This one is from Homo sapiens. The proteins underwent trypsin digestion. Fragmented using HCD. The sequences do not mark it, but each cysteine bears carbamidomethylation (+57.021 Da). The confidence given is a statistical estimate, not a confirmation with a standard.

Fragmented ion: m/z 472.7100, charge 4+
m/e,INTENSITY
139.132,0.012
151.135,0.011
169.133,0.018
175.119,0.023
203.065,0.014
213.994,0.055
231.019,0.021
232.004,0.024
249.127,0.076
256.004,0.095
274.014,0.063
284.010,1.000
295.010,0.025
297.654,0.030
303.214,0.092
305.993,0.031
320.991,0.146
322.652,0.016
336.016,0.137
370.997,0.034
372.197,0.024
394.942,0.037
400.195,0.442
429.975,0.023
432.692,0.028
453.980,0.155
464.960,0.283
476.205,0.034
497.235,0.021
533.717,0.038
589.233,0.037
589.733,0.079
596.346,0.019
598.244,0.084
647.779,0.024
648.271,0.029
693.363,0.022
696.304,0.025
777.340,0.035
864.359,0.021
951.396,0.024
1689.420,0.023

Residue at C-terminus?
R, that is, arginine.

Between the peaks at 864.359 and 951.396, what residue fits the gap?
The gap amounts to 87.037; the matching residue is serine (S) at residue mass 87.032.

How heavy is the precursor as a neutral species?
Result 1886.811 Da; calc: (m/z − 1.00728) × 4.

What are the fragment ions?
175.119 y1, 303.214 y2, 777.340 y6, 864.359 y7, 432.692 y7^2+, 951.396 y8, 476.205 y8^2+, 533.717 y9^2+, 598.244 y10^2+, 647.779 y11^2+, 696.304 y12^2+, 400.195 b3, 249.127 b4^2+, 297.654 b5^2+, 693.363 b6, 322.652 y5-18^2+, 589.233 y10-18^2+, 589.733 y10-17^2+, 372.197 a3

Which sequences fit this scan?
- RENPPVEDSSDEDDKR, 90%

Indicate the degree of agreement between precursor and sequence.
The theoretical value, m/z 472.7133, yields a relative error of -7.1 ppm.

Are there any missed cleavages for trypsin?
After R1 and K15; 2 in total.

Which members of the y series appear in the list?
y1, y2, y6, y7, y8, y9, y10, y11 and y12.

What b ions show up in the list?
b3, b4, b5 and b6.